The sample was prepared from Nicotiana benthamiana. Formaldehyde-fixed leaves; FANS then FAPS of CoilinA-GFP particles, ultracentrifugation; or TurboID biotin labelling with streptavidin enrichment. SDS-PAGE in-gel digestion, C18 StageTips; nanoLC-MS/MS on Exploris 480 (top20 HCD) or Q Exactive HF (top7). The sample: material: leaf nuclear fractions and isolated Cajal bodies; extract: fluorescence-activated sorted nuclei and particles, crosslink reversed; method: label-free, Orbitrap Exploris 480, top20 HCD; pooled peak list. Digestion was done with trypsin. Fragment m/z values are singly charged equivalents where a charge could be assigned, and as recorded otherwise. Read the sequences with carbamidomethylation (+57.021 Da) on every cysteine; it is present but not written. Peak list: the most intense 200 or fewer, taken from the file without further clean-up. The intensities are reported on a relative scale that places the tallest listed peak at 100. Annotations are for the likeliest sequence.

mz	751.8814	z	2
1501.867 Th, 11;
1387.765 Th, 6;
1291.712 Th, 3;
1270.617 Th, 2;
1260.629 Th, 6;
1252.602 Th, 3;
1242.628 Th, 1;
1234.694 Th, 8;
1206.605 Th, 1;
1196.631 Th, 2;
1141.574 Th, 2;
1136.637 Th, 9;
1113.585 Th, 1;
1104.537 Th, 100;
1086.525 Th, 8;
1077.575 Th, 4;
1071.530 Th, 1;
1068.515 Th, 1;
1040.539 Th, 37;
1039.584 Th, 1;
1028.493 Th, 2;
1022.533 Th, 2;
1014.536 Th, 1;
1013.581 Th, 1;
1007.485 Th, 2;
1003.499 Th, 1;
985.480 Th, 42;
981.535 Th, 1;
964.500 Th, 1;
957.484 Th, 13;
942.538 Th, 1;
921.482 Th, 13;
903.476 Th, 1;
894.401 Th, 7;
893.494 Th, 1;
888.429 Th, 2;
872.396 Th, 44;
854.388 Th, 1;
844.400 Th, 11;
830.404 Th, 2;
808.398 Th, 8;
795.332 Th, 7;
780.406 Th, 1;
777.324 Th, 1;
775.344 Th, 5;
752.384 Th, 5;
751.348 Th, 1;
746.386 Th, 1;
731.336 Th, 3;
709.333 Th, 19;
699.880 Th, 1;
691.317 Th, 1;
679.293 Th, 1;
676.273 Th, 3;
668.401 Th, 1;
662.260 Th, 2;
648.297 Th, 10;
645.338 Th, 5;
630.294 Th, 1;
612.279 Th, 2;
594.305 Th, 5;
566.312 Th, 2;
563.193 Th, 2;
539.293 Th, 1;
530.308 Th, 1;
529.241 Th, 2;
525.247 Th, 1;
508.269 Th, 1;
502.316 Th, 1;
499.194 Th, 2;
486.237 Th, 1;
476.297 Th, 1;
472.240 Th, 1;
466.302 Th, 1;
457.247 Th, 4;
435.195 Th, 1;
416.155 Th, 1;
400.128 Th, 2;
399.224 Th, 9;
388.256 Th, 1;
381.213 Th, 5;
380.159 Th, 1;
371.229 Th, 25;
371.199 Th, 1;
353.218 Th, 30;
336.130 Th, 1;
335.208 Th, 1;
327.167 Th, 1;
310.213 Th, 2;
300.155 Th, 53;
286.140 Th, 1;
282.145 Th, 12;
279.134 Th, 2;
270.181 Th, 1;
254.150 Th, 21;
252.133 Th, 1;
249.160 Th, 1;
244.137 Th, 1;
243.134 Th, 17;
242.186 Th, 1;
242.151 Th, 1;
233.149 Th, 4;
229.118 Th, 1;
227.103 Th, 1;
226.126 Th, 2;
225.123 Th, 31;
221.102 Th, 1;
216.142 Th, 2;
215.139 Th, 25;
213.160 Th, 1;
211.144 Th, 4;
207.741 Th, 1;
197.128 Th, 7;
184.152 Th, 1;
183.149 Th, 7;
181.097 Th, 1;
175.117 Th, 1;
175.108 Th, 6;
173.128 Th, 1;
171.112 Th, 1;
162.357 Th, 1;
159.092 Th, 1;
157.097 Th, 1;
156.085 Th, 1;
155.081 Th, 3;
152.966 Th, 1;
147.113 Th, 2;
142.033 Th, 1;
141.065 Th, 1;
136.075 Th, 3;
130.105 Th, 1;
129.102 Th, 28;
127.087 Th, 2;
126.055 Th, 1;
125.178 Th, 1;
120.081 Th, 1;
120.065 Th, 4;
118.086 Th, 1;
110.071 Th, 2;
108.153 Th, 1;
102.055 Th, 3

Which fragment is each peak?
102.055 = a1, 110.071 = imm H, 120.065 = y1, 129.102 = internal GV-CO, 130.105 = internal GV-CO isotope, 136.075 = imm Y, 157.097 = internal GV, 171.112 = internal LG, 183.149 = internal PI-CO, 184.152 = internal PI-CO isotope, 197.128 = internal VP, 211.144 = internal PI, 213.160 = internal IV, 215.139 = a2, 216.142 = a2 isotope, 225.123 = b2-H2O, 226.126 = b2-H2O isotope, 233.149 = y2, 243.134 = b2, 244.137 = b2 isotope, 254.150 = internal GVP, 270.181 = internal LGV, 282.145 = b3-H2O, 300.155 = b3, 310.213 = internal VPI, 371.229 = a4, 381.213 = b4-H2O, 399.224 = b4, 400.128 = internal M(ox)HD, 416.155 = internal HDY, 457.247 = internal PIVM(ox), 499.194 = internal VM(ox)HD, 529.241 = internal HDYL, 563.193 = internal M(ox)HDY, 594.305 = internal PIVM(ox)H, 648.297 = y5, 709.333 = internal PIVM(ox)HD, 731.336 = y6-CH4SO, 777.324 = y6-H2O, 795.332 = y6, 830.404 = y7-CH4SO, 894.401 = y7, 1007.485 = y8, 1040.539 = y9-CH4SO, 1086.525 = y9-H2O, 1104.537 = y9, 1196.631 = y11-CH4SO, 1242.628 = y11-H2O, 1252.602 = b11-H2O, 1260.629 = y11, 1270.617 = b11

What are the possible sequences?
1. ELGVPIVM(ox)HDYLT (0.99)